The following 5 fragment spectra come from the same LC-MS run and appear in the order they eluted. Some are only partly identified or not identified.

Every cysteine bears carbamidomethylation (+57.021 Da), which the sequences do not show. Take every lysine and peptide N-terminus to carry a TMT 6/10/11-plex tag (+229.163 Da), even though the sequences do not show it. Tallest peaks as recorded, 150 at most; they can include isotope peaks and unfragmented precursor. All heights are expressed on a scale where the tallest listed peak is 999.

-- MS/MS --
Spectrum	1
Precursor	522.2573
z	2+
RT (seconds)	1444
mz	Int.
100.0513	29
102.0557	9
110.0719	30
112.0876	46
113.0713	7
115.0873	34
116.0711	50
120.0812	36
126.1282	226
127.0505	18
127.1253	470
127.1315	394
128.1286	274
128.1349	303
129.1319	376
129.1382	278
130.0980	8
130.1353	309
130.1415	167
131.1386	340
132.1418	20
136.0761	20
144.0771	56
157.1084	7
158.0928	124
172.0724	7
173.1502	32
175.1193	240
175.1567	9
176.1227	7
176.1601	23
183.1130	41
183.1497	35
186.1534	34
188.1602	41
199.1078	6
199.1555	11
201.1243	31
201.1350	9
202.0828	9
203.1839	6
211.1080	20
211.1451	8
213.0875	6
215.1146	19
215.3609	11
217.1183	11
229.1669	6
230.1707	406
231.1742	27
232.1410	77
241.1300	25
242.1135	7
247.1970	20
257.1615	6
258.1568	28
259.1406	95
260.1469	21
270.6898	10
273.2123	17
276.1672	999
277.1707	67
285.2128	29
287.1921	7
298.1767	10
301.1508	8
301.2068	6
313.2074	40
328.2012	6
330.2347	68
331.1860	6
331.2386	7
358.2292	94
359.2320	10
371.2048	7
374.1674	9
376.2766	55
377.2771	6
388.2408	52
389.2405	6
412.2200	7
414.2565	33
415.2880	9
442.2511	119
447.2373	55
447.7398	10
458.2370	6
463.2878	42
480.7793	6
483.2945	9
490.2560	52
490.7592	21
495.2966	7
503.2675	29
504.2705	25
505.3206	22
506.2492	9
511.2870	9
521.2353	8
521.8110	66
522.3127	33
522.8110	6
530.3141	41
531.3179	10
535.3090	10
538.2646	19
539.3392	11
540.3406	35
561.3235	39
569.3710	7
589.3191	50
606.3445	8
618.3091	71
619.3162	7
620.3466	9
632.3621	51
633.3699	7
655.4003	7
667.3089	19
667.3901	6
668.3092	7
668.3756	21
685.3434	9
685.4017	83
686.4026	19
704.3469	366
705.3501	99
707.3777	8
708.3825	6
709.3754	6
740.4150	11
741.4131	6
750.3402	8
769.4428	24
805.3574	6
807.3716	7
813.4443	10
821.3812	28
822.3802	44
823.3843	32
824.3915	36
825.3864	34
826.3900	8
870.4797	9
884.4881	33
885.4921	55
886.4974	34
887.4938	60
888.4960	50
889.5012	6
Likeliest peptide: unassigned
Observed mass: 1042.500 Da

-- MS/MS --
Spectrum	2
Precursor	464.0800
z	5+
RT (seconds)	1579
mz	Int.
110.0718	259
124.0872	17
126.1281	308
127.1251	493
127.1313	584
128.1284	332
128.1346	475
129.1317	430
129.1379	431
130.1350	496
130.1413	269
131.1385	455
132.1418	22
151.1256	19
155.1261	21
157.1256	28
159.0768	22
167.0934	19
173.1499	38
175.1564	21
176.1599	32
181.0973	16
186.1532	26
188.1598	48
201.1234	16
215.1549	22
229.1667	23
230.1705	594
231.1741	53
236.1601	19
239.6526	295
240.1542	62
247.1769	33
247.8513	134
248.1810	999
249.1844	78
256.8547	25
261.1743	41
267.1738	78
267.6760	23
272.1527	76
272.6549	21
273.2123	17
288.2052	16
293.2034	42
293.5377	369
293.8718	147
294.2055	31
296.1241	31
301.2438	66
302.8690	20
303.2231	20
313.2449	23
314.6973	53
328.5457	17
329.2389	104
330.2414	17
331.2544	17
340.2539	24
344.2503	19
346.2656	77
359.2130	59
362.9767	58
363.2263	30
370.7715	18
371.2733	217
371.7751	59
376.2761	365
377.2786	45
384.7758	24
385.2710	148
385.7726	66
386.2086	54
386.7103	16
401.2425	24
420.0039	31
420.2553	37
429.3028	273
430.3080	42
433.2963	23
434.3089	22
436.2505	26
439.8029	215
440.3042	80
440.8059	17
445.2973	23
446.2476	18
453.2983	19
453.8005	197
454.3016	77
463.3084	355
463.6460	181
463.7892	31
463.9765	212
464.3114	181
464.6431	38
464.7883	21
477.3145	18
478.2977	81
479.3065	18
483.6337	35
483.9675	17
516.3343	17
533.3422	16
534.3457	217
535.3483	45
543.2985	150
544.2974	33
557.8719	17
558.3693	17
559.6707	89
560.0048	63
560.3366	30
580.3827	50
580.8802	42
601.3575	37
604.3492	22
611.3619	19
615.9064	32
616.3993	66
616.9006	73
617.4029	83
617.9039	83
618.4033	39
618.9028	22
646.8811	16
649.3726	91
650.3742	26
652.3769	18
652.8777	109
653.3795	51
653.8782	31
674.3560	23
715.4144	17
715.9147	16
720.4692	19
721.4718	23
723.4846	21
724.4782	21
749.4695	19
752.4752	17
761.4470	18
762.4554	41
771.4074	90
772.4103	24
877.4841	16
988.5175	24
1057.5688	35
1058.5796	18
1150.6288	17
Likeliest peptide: unidentified
Observed mass: 2315.364 Da

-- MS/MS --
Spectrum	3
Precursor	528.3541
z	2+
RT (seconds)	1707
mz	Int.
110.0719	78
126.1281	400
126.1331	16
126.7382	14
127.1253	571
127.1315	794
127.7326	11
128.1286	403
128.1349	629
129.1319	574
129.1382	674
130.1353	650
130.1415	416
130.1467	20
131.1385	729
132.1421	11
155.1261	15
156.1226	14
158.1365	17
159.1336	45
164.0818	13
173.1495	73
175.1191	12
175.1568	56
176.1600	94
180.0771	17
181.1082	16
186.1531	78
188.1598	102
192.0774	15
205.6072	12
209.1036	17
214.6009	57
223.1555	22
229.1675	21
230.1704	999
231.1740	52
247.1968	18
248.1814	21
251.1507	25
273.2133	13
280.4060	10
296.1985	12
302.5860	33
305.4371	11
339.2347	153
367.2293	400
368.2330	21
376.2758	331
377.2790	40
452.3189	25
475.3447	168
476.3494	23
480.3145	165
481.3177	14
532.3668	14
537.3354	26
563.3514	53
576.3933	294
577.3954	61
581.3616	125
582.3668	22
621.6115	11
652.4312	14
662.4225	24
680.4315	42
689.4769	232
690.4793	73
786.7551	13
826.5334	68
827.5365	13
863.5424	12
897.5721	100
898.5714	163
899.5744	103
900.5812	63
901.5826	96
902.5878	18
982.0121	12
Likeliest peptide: no peptide assigned
Observed mass: 1054.694 Da

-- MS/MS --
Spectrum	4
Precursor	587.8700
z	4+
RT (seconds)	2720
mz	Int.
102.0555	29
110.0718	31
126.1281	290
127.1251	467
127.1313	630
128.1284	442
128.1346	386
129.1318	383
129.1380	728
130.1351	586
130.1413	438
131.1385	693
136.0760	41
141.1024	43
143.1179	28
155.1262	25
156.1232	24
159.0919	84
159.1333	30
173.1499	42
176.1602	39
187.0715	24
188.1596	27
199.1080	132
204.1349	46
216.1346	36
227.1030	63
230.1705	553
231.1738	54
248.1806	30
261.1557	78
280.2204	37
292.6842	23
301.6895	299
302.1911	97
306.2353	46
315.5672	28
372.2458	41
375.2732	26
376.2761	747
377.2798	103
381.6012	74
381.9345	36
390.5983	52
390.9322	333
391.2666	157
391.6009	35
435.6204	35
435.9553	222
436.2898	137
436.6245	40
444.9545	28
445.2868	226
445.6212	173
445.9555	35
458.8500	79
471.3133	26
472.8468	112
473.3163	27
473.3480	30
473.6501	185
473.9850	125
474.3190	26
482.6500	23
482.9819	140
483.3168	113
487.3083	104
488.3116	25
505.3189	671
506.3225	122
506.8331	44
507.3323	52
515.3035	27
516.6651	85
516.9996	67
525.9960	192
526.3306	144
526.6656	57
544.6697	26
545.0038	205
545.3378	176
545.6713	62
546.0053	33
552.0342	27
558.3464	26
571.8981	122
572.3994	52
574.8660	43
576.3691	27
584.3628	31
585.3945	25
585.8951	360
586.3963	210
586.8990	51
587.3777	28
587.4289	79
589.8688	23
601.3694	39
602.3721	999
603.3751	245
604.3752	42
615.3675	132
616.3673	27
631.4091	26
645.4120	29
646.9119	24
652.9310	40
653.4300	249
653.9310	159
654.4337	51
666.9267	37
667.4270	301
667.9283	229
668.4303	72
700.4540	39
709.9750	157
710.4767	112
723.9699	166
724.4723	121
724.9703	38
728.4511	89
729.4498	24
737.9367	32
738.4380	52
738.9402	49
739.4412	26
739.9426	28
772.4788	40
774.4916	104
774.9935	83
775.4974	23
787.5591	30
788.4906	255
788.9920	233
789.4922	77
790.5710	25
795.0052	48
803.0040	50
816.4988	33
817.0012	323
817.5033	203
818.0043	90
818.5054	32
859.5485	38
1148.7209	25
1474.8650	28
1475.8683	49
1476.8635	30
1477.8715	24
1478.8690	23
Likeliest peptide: unidentified
Observed mass: 2347.451 Da

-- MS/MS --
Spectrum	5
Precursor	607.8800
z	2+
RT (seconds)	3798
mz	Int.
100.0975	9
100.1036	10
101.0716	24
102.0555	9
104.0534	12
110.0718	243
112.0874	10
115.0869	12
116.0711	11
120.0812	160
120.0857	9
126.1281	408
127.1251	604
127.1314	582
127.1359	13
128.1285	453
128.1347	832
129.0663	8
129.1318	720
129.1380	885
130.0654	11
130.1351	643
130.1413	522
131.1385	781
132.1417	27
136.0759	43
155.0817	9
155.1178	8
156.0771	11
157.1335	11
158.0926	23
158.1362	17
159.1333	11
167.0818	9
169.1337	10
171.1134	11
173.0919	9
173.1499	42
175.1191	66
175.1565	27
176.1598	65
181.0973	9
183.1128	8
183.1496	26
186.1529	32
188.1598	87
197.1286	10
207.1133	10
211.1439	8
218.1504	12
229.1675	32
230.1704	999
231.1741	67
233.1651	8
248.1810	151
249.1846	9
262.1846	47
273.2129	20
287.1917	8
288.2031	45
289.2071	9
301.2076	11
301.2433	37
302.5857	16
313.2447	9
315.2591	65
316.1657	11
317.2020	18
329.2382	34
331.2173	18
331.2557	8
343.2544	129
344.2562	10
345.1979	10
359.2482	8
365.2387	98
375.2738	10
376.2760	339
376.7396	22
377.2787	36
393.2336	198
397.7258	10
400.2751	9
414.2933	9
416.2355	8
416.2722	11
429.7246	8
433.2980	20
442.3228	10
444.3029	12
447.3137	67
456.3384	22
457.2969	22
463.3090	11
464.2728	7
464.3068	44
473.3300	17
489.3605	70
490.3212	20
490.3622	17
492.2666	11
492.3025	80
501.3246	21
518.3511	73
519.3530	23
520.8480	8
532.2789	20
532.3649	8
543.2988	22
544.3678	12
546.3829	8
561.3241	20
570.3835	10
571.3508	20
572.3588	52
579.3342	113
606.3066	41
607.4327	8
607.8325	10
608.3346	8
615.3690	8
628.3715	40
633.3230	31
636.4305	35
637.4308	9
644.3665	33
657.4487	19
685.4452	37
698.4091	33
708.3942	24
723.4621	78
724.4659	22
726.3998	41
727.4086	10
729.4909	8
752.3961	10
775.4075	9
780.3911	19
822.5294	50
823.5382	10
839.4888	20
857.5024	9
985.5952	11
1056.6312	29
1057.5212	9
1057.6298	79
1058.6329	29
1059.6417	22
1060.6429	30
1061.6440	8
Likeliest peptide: none found
Observed mass: 1213.745 Da

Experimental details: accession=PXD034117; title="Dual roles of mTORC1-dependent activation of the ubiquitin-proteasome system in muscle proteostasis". The sample originates from Mus musculus. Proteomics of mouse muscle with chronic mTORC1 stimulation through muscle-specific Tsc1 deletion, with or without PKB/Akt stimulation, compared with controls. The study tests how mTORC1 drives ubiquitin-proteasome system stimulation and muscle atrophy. The sample: material: skeletal muscle. Enzyme: trypsin. MS used: Q Exactive HF.